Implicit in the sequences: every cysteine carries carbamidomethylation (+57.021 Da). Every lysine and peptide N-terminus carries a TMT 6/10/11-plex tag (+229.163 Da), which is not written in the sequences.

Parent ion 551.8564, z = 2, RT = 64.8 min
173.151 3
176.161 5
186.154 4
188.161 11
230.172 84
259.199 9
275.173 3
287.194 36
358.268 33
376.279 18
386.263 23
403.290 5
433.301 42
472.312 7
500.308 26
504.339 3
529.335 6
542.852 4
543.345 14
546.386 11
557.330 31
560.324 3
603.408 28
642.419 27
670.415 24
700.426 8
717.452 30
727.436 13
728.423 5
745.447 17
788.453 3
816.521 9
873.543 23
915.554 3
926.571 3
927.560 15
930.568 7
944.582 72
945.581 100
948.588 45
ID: GVNGLGK
Conf.: confident
Formula: C43[13C]8H89N11[15N]2O13 | Error: +6.4 ppm | Matched intensity: 59% | Bond coverage: 6 of 6 | Protein: ABC transporter related (Dhaf_3134, B8G096) | Position in protein: 357-363 | Organism: Desulfitobacterium hafniense | Precursor neutral mass: 1101.698 Da | Residues whose order the peaks leave open: none
Assignments:
376.279	y1 +K
433.301	y2 +G
546.386	y3 +L
603.408	y4 +G
717.452	y5 +N
816.521	y6 +V
287.194	b1 +G
386.263	b2 +V
500.308	b3 +N
557.330	b4 +G
670.415	b5 +L
727.436	b6 +G
700.426	y5-NH3
259.199	a1
358.268	a2
472.312	a3
529.335	a4
642.419	a5
542.852	prec-H2O(2+)
543.345	prec-NH3(2+)
230.172	cleaved tag

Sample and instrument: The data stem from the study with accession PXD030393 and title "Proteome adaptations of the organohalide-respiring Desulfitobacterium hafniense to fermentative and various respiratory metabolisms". Species of origin: Desulfitobacterium hafniense DCB-2. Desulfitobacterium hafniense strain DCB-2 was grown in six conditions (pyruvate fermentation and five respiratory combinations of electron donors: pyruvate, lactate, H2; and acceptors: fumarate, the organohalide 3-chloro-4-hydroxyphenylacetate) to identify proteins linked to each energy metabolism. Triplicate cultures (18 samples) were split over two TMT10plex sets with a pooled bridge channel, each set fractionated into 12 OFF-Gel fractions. Recorded for this sample: strain: DCB-2; material: cells; extract: OFF-Gel peptide fraction; fraction: 12. Protease for the digest: trypsin. Note that the data were acquired on Orbitrap Fusion Lumos with HCD fragmentation.